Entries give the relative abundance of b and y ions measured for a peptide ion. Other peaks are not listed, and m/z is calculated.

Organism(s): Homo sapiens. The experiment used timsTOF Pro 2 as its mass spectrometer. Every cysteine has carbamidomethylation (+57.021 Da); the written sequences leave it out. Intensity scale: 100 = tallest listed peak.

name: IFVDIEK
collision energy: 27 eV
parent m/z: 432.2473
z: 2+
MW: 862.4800
No.	m/z (Th)	intensity	Annotation
1	261.160	18	b(2)
2	276.155	27	y(2)
3	389.239	20	y(3)
4	475.255	13	b(4)
5	504.266	30	y(4)
6	603.335	46	y(5)
7	750.403	100	y(6)

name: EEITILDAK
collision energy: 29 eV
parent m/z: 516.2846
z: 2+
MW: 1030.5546
No.	m/z (Th)	intensity	Annotation
1	259.092	39	b(2)
2	446.261	19	y(4)
3	559.345	20	y(5)
4	660.393	100	y(6)
5	773.477	76	y(7)
6	885.456	18	b(8)
7	902.519	31	y(8)

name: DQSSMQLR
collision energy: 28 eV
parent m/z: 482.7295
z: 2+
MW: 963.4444
No.	m/z (Th)	intensity	Annotation
1	244.093	33	b(2)
2	288.203	27	y(2)
3	331.125	35	b(3)
4	416.262	42	y(3)
5	547.302	29	y(4)
6	634.334	42	y(5)
7	721.366	100	y(6)
8	849.425	26	y(7)

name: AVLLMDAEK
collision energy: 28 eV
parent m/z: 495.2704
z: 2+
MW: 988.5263
No.	m/z (Th)	intensity	Annotation
1	284.197	33	b(3)
2	347.193	35	y(3)
3	397.281	28	b(4)
4	462.219	33	y(4)
5	593.260	82	y(5)
6	643.348	5	b(6)
7	706.344	90	y(6)
8	819.428	100	y(7)
9	918.496	20	y(8)

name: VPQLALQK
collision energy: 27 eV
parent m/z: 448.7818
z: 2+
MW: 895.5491
No.	m/z (Th)	intensity	Annotation
1	275.171	44	y(2)
2	388.255	38	y(3)
3	438.271	50	b(4)
4	459.293	64	y(4)
5	509.308	81	b(5)
6	572.377	100	y(5)
7	622.392	25	b(6)
8	700.435	75	y(6)
9	797.488	87	y(7)

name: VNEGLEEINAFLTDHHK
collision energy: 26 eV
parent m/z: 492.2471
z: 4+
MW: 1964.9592
No.	m/z (Th)	intensity	Annotation
1	284.172	68	y(2)
2	513.267	56	b(5)
3	536.258	72	y(4)
4	541.773	51	y(9)^2+
5	662.836	100	y(11)^2+
6	750.389	27	y(6)
7	897.458	21	y(7)
8	1082.538	10	y(9)

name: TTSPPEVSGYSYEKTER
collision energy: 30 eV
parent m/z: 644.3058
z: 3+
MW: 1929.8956
No.	m/z (Th)	intensity	Annotation
1	203.103	27	b(2)
2	203.108	17	y(3)^2+
3	267.156	41	y(4)^2+
4	290.135	31	b(3)
5	387.187	13	b(4)
6	405.209	17	y(3)
7	456.725	25	y(7)^2+
8	484.240	10	b(5)
9	533.304	38	y(4)
10	538.256	16	y(8)^2+
11	610.283	21	y(10)^2+
12	613.283	26	b(6)
13	659.817	27	y(11)^2+
14	662.347	23	y(5)
15	712.351	4	b(7)
16	724.339	29	y(12)^2+
17	763.854	23	b(14)^2+
18	772.865	36	y(13)^2+
19	821.391	100	y(14)^2+
20	825.410	15	y(6)
21	856.405	31	b(9)
22	864.907	54	y(15)^2+
23	912.442	21	y(7)
24	915.431	39	y(16)^2+
25	1075.505	23	y(8)
26	1132.527	19	y(9)
27	1219.559	3	y(10)
28	1318.627	11	y(11)